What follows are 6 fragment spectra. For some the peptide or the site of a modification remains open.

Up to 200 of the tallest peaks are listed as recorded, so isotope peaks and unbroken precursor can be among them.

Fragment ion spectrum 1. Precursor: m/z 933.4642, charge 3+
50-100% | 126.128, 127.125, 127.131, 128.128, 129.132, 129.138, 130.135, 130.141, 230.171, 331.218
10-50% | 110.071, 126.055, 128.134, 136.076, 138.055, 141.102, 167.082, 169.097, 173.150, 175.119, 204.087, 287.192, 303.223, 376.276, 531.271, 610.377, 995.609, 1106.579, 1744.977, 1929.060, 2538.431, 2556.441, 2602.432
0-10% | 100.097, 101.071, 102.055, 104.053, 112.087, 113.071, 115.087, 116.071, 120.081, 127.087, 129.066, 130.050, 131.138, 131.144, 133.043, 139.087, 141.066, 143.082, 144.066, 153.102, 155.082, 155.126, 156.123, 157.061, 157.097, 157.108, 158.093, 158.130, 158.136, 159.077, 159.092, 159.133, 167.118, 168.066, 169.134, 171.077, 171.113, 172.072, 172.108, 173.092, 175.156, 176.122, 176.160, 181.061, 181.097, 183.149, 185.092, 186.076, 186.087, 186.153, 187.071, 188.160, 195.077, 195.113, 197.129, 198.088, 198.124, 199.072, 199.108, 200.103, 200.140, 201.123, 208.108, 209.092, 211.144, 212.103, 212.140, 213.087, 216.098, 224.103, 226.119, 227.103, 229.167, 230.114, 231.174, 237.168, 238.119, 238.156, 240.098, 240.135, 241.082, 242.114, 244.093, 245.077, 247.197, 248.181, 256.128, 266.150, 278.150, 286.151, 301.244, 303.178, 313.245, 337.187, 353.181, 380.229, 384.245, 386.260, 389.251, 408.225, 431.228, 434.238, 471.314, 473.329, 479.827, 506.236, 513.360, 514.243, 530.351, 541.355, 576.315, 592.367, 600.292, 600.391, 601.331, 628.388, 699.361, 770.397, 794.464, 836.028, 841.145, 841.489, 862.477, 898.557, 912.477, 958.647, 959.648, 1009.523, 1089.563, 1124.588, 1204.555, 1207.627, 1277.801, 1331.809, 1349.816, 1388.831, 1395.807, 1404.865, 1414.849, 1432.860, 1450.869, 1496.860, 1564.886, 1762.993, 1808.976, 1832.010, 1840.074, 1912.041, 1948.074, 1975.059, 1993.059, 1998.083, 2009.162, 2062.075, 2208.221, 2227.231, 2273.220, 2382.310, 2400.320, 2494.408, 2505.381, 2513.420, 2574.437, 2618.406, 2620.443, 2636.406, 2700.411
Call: [TMT6plex]-TPLSPS[Phospho]PM[Oxidation]K[TMT6plex]TPPAAAVS[Phospho]PMQR
Estimated confidence: about even
Also possible: [TMT6plex]-TPLS[Phospho]PSPM[Oxidation]K[TMT6plex]TPPAAAVS[Phospho]PMQR, less likely
Peaks accounted for (first sequence): y1 at 175.119; y2 at 303.178; y4 at 531.271; y11 at 1204.555; b1 at 331.218; b3 at 541.355; b4 at 628.388; y1-H2O at 157.108; y1-NH3 at 158.093; y2-NH3 at 286.151; y4-NH3 at 514.243; y5-H3PO4 at 600.292; y6-H3PO4 at 699.361; y7-H3PO4 at 770.397; y9-H3PO4 at 912.477; y10-H3PO4 at 1009.523; y11-H3PO4 at 1106.579; y12-H3PO4 at 1207.627; y13-H3PO4 at 1564.886; y15-H3PO4 at 1808.976; b4-H2O at 610.377; b6-H3PO4 at 794.464; b9-H3PO4 at 1395.807; b10-H3PO4 at 1496.860; a1 at 303.223; a3 at 513.360; a4 at 600.391; PAA internal at 240.135; PPA internal at 266.150; PPAA internal at 337.187; PPAAA internal at 408.225; Imm-Q at 101.071; Imm-M at 104.053; Imm-R-NH3 at 112.087; whole tag at 230.171; reporter ion at 126.128; reporter ion at 127.125; reporter ion at 127.131; reporter ion at 128.128; reporter ion at 128.134; reporter ion at 129.132; reporter ion at 129.138; reporter ion at 130.135; reporter ion at 130.141; reporter ion at 131.138; reporter ion at 131.144; y1 isotope at 176.122; whole tag isotope at 231.174

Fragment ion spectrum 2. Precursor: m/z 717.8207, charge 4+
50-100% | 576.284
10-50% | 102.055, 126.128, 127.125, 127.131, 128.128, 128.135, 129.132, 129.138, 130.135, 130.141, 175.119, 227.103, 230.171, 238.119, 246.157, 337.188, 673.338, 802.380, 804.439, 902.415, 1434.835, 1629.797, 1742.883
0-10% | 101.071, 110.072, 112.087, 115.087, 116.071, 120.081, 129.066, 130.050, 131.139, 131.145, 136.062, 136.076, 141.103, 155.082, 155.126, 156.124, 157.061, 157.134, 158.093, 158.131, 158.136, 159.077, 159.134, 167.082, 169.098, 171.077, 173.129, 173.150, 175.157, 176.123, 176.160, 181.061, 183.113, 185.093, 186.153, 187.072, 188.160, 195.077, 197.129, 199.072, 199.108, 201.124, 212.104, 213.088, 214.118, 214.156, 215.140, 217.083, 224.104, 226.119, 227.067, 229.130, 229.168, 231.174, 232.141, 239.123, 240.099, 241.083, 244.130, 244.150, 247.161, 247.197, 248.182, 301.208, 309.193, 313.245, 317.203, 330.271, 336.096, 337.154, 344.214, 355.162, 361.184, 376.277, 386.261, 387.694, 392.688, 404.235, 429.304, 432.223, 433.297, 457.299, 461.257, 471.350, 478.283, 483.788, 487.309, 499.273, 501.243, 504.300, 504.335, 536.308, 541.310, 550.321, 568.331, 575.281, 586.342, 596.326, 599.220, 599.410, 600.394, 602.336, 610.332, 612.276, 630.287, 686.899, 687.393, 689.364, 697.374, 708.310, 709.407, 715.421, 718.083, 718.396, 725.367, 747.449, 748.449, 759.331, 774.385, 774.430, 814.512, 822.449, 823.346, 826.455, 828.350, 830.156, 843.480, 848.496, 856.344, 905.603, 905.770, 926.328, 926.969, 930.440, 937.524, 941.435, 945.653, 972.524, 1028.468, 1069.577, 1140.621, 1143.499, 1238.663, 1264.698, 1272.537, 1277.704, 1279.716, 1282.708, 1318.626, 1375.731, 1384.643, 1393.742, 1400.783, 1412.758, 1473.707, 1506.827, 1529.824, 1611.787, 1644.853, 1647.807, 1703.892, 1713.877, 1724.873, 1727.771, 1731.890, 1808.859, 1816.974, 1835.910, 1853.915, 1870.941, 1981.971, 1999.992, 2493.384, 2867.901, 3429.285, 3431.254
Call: [TMT6plex]-SSGDPEQIK[TMT6plex]EDSLS[Phospho]EES[Phospho]ADAR
Estimated confidence: highly likely
Also possible: [TMT6plex]-SSGDPEQIK[TMT6plex]EDS[Phospho]LSEES[Phospho]ADAR, less likely
PTMs: a TMT 6/10/11-plex tag on the N-terminus, a TMT 6/10/11-plex tag on K9, phosphorylation on S14 and phosphorylation on S17
Matched intensity: 59%
Peaks accounted for (first sequence): y1 at 175.119; y2 at 246.157; y3 at 361.184; y4 at 432.223; y5 at 599.220; b1 at 317.203; b2 at 404.235; b3 at 461.257; b4 at 576.284; b5 at 673.338; b6 at 802.380; b7 at 930.440; b9 at 1400.783; b10 at 1529.824; b11 at 1644.853; b12 at 1731.890; y1-NH3 at 158.093; y2-NH3 at 229.130; y5-H3PO4 at 501.243; y6-H3PO4 at 630.287; y7-H3PO4 at 759.331; y8-H3PO4 at 926.328; y13-H3PO4 at 1727.771; b12-H2O at 1713.877; a6 at 774.385; a12 at 1703.892; PEQ-H2O internal at 337.154; PEQ internal at 355.162; QIK[TMT6plex] internal at 599.410; IK[TMT6plex]E internal at 600.394; K[TMT6plex]ED internal at 602.336; K[TMT6plex]EDS internal at 689.364; IK[TMT6plex]ED internal at 715.421; Imm-Q at 101.071; Imm-E at 102.055; Imm-R-NH3 at 112.087; whole tag at 230.171; reporter ion at 126.128; reporter ion at 127.125; reporter ion at 127.131; reporter ion at 128.128; reporter ion at 128.135; reporter ion at 129.132; reporter ion at 129.138; reporter ion at 130.135; reporter ion at 130.141; reporter ion at 131.139; reporter ion at 131.145; y1 isotope at 176.123; whole tag isotope at 231.174; y2 isotope at 247.161

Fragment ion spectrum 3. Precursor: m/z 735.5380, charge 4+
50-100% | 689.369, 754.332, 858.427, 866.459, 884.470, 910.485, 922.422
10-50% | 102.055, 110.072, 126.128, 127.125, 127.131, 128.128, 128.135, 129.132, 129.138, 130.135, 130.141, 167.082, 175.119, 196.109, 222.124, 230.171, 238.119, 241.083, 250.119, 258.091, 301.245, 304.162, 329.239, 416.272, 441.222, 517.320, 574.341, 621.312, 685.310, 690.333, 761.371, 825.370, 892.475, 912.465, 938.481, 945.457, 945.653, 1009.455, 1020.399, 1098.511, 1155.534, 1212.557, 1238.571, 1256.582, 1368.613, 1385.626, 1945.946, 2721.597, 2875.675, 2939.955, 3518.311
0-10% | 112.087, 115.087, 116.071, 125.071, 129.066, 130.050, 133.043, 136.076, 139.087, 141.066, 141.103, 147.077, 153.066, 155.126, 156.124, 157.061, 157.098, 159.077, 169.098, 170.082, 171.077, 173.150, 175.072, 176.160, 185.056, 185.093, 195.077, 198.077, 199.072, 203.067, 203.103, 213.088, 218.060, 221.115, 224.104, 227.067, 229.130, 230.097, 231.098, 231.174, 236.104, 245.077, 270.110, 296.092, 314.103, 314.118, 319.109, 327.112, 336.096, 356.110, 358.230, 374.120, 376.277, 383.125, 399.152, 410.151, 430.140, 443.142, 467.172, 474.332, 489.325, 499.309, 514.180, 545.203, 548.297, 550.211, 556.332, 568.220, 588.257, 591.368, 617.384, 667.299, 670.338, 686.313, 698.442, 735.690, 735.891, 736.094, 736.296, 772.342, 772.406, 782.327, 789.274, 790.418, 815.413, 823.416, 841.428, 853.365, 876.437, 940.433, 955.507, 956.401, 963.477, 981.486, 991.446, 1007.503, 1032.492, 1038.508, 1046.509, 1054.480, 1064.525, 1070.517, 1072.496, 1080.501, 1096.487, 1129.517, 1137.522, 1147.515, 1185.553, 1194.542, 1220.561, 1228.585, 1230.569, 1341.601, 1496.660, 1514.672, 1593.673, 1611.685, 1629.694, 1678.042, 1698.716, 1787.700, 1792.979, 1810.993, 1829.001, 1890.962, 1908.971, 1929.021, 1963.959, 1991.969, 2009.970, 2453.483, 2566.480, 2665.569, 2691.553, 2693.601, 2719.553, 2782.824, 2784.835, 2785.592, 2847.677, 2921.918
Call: [TMT6plex]-VSTGDTS[Phospho]PC[Carbamidomethyl]GTEEDSSPAS[Phospho]PM[Oxidation]HER
Estimated confidence: highly likely
Also possible: nothing close
PTMs: a TMT 6/10/11-plex tag on the N-terminus, phosphorylation on S7, carbamidomethylation on C9, phosphorylation on S19 and oxidation on M21
Matched intensity: 42%
Peaks accounted for: y1 at 175.119; y2 at 304.162; y3 at 441.222; y3²⁺ at 221.115; y4 at 588.257; y5 at 685.310; y8 at 1020.399; y20³⁺ at 789.274; b1 at 329.239; b2 at 416.272; b3 at 517.320; b4 at 574.341; b5 at 689.369; b6 at 790.418; y5-CH4SO at 621.312; y5-H2O at 667.299; y6-H3PO4 at 754.332; y7-H3PO4 at 825.370; y8-H3PO4 at 922.422; y8-CH4SO at 956.401; y9-H3PO4 at 1009.455; y10-H3PO4 at 1096.487; y16-H3PO4 at 1787.700; b3-H2O at 499.309; b4-H2O at 556.332; b6-H2O at 772.406; a1 at 301.245; a3 at 489.325; C[Carbamidomethyl]GT internal at 319.109; PAS[Phospho] internal at 336.096; EED-H2O internal at 356.110; EED internal at 374.120; PC[Carbamidomethyl]GTE internal at 545.203; Imm-E at 102.055; Imm-H at 110.072; Imm-R-NH3 at 112.087; Imm-C(cam) at 133.043; whole tag at 230.171; reporter ion at 126.128; reporter ion at 127.125; reporter ion at 127.131; reporter ion at 128.128; reporter ion at 128.135; reporter ion at 129.132; reporter ion at 129.138; reporter ion at 130.135; reporter ion at 130.141; whole tag isotope at 231.174; y5 isotope at 686.313

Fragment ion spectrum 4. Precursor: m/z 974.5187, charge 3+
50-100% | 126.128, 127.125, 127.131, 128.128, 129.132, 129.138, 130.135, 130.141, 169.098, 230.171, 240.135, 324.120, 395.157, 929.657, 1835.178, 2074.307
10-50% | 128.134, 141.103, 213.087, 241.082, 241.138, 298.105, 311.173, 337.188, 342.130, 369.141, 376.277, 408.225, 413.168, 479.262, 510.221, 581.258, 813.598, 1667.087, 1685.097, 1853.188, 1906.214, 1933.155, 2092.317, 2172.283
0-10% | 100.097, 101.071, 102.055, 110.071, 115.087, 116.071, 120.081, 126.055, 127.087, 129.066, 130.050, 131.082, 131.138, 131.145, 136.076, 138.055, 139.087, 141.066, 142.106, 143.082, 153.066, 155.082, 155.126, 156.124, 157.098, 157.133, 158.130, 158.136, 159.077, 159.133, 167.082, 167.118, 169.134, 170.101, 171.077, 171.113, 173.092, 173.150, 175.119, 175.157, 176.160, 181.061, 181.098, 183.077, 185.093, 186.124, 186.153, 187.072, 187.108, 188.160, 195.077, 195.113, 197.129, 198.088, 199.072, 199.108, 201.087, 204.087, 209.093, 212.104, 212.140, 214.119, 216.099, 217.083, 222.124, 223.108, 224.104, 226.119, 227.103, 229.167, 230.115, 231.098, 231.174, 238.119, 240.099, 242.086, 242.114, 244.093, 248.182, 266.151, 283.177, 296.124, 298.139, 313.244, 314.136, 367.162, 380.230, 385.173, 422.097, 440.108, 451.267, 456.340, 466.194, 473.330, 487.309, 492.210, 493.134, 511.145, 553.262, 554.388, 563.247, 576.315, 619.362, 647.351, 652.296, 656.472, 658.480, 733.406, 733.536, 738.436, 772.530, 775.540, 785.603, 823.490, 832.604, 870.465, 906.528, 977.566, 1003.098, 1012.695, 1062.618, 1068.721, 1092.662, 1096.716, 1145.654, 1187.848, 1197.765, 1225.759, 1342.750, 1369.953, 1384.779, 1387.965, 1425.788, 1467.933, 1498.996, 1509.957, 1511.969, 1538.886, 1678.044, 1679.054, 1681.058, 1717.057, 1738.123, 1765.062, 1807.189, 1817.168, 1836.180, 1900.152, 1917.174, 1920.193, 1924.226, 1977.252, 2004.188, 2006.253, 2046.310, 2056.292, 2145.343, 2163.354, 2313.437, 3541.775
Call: [Acetyl]-S[Phospho]ETAPAAPAAPAPAEK[TMT6plex]T[Phospho]PVK[TMT6plex]K[TMT6plex]
Estimated confidence: highly likely
Also possible: nothing close
PTMs: acetylation on the N-terminus, phosphorylation on S1, a TMT 6/10/11-plex tag on K16, phosphorylation on T17, a TMT 6/10/11-plex tag on K20 and a TMT 6/10/11-plex tag on K21
Matched intensity: 65%
Peaks accounted for: y1 at 376.277; y2 at 733.536; y3 at 832.604; y4 at 929.657; y6 at 1467.933; y9 at 1765.062; y11 at 1933.155; y12 at 2004.188; y14 at 2172.283; b3 at 440.108; b4 at 511.145; y5-H3PO4 at 1012.695; y5-H2O at 1092.662; y6-H3PO4 at 1369.953; y7-H3PO4 at 1498.996; y9-H3PO4 at 1667.087; y10-H3PO4 at 1738.123; y11-H3PO4 at 1835.178; y12-H3PO4 at 1906.214; y13-H3PO4 at 1977.252; y14-H3PO4 at 2074.307; y15-H3PO4 at 2145.343; y17-H3PO4 at 2313.437; b2-H3PO4 at 241.082; b3-H3PO4 at 342.130; b3-H2O at 422.097; b4-H3PO4 at 413.168; b4-H2O at 493.134; b5-H3PO4 at 510.221; b6-H3PO4 at 581.258; b7-H3PO4 at 652.296; APA internal at 240.135; PAP internal at 266.151; PAE internal at 298.139; APAA internal at 311.173; PAAP internal at 337.188; PAAPA internal at 408.225; PAAPAA internal at 479.262; PVK[TMT6plex] internal at 554.388; PAPAEK[TMT6plex] internal at 823.490; Imm-E at 102.055; whole tag at 230.171; reporter ion at 126.128; reporter ion at 127.125; reporter ion at 127.131; reporter ion at 128.128; reporter ion at 128.134; reporter ion at 129.132; reporter ion at 129.138; reporter ion at 130.135; reporter ion at 130.141; reporter ion at 131.138; reporter ion at 131.145; whole tag isotope at 231.174; APA internal isotope at 241.138; b2-H3PO4 isotope at 242.086; y11-H3PO4 isotope at 1836.180

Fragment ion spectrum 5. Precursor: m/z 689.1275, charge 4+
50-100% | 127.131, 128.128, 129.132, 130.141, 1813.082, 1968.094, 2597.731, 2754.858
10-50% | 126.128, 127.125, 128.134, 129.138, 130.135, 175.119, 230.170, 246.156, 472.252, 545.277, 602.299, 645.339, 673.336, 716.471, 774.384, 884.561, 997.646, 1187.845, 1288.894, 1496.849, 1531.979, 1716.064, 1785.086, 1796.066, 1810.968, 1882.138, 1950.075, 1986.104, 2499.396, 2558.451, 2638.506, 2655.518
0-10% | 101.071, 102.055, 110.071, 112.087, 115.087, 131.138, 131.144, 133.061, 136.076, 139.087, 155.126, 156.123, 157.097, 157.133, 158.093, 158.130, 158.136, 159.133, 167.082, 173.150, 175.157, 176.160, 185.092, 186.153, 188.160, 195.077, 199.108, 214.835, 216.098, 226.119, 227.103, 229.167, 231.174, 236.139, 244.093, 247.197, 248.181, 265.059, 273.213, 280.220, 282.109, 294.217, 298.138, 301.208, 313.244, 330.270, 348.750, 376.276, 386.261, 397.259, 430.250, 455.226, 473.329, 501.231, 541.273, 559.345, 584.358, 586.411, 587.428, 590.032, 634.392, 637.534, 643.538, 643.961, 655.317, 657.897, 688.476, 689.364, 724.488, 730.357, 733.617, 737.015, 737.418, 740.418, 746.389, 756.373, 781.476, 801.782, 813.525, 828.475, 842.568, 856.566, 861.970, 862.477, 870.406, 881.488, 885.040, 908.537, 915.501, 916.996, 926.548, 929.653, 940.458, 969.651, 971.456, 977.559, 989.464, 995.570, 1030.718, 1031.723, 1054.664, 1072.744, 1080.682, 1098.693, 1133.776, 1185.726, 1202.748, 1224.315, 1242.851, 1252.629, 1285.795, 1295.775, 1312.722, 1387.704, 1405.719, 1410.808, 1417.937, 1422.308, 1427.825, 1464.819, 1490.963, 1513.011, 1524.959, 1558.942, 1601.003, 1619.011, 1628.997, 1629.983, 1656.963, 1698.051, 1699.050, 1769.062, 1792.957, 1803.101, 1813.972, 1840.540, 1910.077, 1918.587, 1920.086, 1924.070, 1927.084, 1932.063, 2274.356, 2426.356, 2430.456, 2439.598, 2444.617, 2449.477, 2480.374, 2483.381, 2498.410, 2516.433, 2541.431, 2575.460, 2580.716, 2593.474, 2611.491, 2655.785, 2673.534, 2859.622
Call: [TMT6plex]-AEDGATPS[Phospho]PSNETPK[TMT6plex]K[TMT6plex]K[TMT6plex]
Estimated confidence: almost certain
Also possible: nothing close
PTMs: a TMT 6/10/11-plex tag on the N-terminus, phosphorylation on S8, a TMT 6/10/11-plex tag on K15, a TMT 6/10/11-plex tag on K16 and a TMT 6/10/11-plex tag on K17
Matched intensity: 44%
Peaks accounted for: y1 at 376.276; y4 at 1187.845; y5 at 1288.894; y6 at 1417.937; y7 at 1531.979; y8 at 1619.011; y9 at 1716.064; b1 at 301.208; b2 at 430.250; b3 at 545.277; b4 at 602.299; b5 at 673.336; b6 at 774.384; y8-H2O at 1601.003; y9-H2O at 1698.051; y9-NH3 at 1699.050; y10-H3PO4 at 1785.086; y11-H3PO4 at 1882.138; b6-H2O at 756.373; b8-H3PO4 at 940.458; a1 at 273.213; a5 at 645.339; a6 at 746.389; DGA internal at 244.093; Imm-E at 102.055; whole tag at 230.170; reporter ion at 126.128; reporter ion at 127.125; reporter ion at 127.131; reporter ion at 128.128; reporter ion at 128.134; reporter ion at 129.132; reporter ion at 129.138; reporter ion at 130.135; reporter ion at 130.141; reporter ion at 131.138; reporter ion at 131.144; whole tag isotope at 231.174

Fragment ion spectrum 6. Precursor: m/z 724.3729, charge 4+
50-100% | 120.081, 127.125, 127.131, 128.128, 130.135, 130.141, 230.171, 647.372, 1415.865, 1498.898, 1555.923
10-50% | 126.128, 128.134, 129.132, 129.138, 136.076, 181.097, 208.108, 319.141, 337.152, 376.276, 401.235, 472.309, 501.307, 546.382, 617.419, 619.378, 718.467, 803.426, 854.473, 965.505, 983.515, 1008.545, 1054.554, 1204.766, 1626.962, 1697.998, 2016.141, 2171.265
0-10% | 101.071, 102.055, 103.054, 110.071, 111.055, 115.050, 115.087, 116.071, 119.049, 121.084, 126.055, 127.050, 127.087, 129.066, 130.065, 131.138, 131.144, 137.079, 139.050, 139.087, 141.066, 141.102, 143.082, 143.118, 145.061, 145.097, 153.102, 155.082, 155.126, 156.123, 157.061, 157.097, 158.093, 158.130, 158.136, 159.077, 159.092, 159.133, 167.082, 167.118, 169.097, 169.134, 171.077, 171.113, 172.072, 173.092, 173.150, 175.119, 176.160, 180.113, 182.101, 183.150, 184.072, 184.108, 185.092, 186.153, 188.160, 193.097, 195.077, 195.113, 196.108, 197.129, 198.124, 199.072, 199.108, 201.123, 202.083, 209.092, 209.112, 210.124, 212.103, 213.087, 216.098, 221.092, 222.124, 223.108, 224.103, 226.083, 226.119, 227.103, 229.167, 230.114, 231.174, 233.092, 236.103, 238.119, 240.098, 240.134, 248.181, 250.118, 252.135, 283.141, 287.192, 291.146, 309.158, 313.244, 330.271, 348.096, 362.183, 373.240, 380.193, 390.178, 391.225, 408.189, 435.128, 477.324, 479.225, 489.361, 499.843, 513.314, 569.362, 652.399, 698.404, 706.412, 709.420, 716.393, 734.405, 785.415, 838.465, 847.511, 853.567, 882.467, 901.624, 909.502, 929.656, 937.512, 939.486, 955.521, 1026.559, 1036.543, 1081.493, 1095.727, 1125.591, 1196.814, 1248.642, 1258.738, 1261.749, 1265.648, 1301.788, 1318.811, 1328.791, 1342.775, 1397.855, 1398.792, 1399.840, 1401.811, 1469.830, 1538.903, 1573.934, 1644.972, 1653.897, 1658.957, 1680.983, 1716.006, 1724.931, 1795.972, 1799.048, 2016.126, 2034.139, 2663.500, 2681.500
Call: [TMT6plex]-GNVFSS[Phospho]PTAAGT[Phospho]PNK[TMT6plex]ETAGLK[TMT6plex]
Estimated confidence: more likely than not
Also possible: [TMT6plex]-GNVFSS[Phospho]PT[Phospho]AAGTPNK[TMT6plex]ETAGLK[TMT6plex], less likely
Peaks accounted for (first sequence): y1 at 376.276; y2 at 489.361; y3 at 546.382; y4 at 617.419; y5 at 718.467; y6 at 847.511; y7 at 1204.766; y8 at 1318.811; y9 at 1415.865; y11 at 1653.897; y12 at 1724.931; y13 at 1795.972; b1 at 287.192; b2 at 401.235; b4 at 647.372; b5 at 734.405; y8-NH3 at 1301.788; y9-H2O at 1397.855; y10-H3PO4 at 1498.898; y11-H3PO4 at 1555.923; y12-H3PO4 at 1626.962; y13-H3PO4 at 1697.998; y14-H3PO4 at 1799.048; b5-H2O at 716.393; b6-H3PO4 at 803.426; b8-H2O at 1081.493; a2 at 373.240; a3 at 472.309; a4 at 619.378; a5 at 706.412; AG-CO internal at 101.071; AA-CO internal at 115.087; AG internal at 129.066; AA internal at 143.082; GL-CO internal at 143.118; TA-CO internal at 145.097; TA-H2O internal at 155.082; GL internal at 171.113; TA internal at 173.092; PT-H2O internal at 181.097; PN-CO internal at 184.108; PT internal at 199.108; PN internal at 212.103; TAG internal at 230.114; PNK[TMT6plex] internal at 569.362; PNK[TMT6plex]E internal at 698.404; Imm-E at 102.055; Imm-F at 120.081; whole tag at 230.171; reporter ion at 126.128; reporter ion at 127.125; reporter ion at 127.131; reporter ion at 128.128; reporter ion at 128.134; reporter ion at 129.132; reporter ion at 129.138; reporter ion at 130.135; reporter ion at 130.141; reporter ion at 131.138; reporter ion at 131.144; Imm-F isotope at 121.084; PT-H2O internal isotope at 182.101; whole tag isotope at 231.174

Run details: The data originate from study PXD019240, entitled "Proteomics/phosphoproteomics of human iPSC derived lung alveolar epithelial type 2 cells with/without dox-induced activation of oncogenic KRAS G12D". The biological material was derived from Homo sapiens. Proteins were cut into peptides with trypsin. Acquisition was done on Q Exactive HF-X. Charge deconvolution was applied to those fragments whose charge was readable.